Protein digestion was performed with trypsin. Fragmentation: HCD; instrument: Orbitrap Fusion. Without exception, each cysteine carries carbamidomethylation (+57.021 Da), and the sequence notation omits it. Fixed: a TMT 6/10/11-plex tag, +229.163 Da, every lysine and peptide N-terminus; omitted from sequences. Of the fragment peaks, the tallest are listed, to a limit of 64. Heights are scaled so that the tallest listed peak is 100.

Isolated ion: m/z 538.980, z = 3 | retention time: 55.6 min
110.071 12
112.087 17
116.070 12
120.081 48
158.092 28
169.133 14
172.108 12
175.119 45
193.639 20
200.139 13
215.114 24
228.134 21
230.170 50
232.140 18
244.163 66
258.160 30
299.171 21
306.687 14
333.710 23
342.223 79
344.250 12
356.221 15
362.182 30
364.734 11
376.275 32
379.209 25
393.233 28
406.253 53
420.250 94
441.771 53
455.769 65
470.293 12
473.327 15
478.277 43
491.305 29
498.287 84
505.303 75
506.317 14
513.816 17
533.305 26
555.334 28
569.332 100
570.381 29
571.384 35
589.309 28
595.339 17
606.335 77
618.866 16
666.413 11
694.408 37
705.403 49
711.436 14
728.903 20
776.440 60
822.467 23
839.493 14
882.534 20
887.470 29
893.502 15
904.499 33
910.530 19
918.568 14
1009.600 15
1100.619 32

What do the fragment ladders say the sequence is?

The precursor, m/z 538.980 with charge state 3+, has neutral mass 1613.918 Da.

y ladder from the C-terminus, baseline water + proton = 19.018:
y1 175.119: +156.101 = R
y2 232.140: +57.021 = G
y3 379.209: +147.069 = F
y4 478.277: +99.068 = V
y5 606.335: +128.058 = Q
y6 705.403: +99.068 = V
y7 776.440: +71.037 = A
y8 904.499: +128.059 = Q
y10 1100.619: +196.120 = a mass that would fit P + V
From the final y ion to the full peptide (MH+): 514.31 = a mass that would fit E + R, or V + W, after taking off the terminal +229.16

b ladder, starting at 1.007 for a proton, read from the N-terminus:
b(n) 711.436: +710.429 = a stretch of undetermined residues
b(n) 839.493: +128.057 = Q
b(n) 910.530: +71.037 = A
b(n) 1009.600: +99.070 = V

Putting the steps together: [gap 514.31][gap 196.120]QAVQVFGR. This is not a full sequence.

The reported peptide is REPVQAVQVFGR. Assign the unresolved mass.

(tmt)-RE weighs 514.307, for the gap of 514.31.
PV weighs 196.121, for the gap of 196.120.
Whole peptide: calculated 1613.920 Da, measured 1613.918.

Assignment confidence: very high, 99%
Marked peaks:
112.087 Imm-R-NH3
120.081 Imm-F
158.092 y1-NH3
175.119 y1
193.639 b1^2
200.139 int VQ-CO
215.114 y2-NH3
228.134 int VQ
230.170 tag ion
232.140 y2
258.160 b2^2
299.171 int VQA
306.687 b3^2
356.221 b4^2
362.182 y3-NH3
379.209 y3
420.250 b5^2
455.769 b6^2
478.277 y4
498.287 b2-NH3
505.303 b7^2
533.305 parent-NH3^3
569.332 b8^2
589.309 y5-NH3
595.339 b3-NH3
606.335 y5
618.866 b9^2
694.408 b4-NH3
705.403 y6
711.436 b4
776.440 y7
822.467 b5-NH3
839.493 b5
882.534 a6
887.470 y8-NH3
893.502 b6-NH3
904.499 y8
910.530 b6
1009.600 b7
1100.619 y10